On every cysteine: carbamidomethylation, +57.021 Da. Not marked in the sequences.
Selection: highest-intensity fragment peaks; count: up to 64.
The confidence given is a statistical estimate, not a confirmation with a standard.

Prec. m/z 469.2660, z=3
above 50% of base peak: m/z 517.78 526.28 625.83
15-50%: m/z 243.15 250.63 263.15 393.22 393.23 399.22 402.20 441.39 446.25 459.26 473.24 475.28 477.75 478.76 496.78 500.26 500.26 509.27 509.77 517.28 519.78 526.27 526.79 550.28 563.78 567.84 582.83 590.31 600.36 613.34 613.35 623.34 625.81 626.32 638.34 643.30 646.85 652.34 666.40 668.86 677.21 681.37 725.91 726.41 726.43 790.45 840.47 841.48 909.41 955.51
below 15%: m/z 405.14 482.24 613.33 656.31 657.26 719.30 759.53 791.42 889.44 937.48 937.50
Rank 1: IQIPNNILTHSR
Confidence in the match: 99%
Also possible: none
Calculated monoisotopic mass: 1404.7837 Da
Precursor error: -5.4 ppm
Share of listed intensity explained: 29%
Cleavages seen: 9 of 11
Protein match: Coenzyme A disulfide reductase (NEF87_000370, A0ABY6HKP4)
Location: 121-132
Ions assigned: {"250.63": "y4 2+", "399.22": "y3", "477.75": "y8 2+", "482.24": "y4-H2O", "500.26": "y4", "517.28": "y9-H2O 2+", "517.78": "y9-NH3 2+", "526.28": "y9 2+", "582.83": "y10 2+", "613.34": "y5", "638.34": "y11-NH3 2+", "646.85": "y11 2+", "726.43": "y6", "840.47": "y7", "937.48": "y8-NH3"}

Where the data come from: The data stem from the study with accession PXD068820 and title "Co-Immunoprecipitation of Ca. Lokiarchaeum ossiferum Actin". The sample derives from Candidatus Lokiarchaeum ossiferum. Sample conditions: material: formaldehyde-crosslinked cell lysate; treatment: anti-Lokiactin antibody pull-down; extract: immunoprecipitation, on-bead digest. The protease here was trypsin. The data come from timsTOF HT.